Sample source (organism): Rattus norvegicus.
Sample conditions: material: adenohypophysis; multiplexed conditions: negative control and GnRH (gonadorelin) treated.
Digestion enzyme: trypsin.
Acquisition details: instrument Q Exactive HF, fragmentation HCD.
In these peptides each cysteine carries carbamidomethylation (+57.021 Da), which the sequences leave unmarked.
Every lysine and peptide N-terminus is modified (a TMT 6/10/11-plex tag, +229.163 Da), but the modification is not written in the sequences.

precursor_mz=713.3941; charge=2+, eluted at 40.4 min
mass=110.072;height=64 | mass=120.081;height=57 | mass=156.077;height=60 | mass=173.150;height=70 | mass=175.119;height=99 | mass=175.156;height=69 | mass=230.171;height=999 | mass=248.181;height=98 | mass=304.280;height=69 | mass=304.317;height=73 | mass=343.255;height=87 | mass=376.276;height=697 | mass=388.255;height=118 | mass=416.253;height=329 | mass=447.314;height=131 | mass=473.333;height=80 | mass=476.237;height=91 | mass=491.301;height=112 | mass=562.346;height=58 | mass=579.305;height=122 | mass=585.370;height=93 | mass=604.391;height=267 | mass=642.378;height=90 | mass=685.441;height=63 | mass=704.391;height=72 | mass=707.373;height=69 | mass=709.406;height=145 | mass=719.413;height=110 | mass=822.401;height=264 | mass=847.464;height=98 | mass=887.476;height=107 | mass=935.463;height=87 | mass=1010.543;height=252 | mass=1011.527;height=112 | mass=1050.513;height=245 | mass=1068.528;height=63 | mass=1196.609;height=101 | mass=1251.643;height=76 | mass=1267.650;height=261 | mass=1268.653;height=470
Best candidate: WYQDLDK
Estimated probability: 0.99
Mods: only the fixed ones
Elemental formula: C61[13C]8H102N12[15N]2O18
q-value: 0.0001
Organism: Rattus norvegicus
Labelled peaks: intact tag at 230.171; y1 at 376.276; b1 at 416.253; y3 at 604.391; b4 at 822.401; y6 at 1010.543; b6 at 1050.513; b2 at 579.305; a1 at 388.255; y2 at 491.301; y4 at 719.413; y5 at 847.464; parent-H2O(2+) at 704.391; b3 at 707.373